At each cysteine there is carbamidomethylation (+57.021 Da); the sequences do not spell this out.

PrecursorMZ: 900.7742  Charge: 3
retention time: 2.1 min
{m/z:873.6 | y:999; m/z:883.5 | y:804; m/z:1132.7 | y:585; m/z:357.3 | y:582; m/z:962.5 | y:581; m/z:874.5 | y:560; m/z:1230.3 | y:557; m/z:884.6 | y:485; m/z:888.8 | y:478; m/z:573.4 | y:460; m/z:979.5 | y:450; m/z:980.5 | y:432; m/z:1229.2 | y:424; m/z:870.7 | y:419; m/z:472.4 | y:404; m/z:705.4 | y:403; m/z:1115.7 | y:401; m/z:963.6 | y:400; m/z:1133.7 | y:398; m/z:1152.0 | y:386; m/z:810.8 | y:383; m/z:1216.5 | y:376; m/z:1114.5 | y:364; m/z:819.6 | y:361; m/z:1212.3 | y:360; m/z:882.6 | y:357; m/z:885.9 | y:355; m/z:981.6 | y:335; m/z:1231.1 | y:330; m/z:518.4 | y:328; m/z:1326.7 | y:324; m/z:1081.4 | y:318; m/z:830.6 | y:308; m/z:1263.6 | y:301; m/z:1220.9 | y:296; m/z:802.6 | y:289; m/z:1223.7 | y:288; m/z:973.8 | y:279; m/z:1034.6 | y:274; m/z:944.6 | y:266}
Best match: SALQYAASVAGLMITTE[Methyl]CM[Oxidation]VTDLPK, 35%
Ions assigned: y3 (357.3), y4 (472.4), y5 (573.4), y7 (819.6), y8 (979.5), y10 (1223.7), b7 (705.4), b10 (962.5), b12 (1132.7), b23^2 (1229.2), y7-NH3 (802.6), b10-H2O (944.6), b10 iso1 (963.6), b12 iso1 (1133.7)

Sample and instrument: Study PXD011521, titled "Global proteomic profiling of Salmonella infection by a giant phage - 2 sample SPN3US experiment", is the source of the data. Protein digestion was performed with trypsin. The instrument was LTQ Orbitrap Velos. Fragment masses are of low resolution, good to about 0.5 m/z.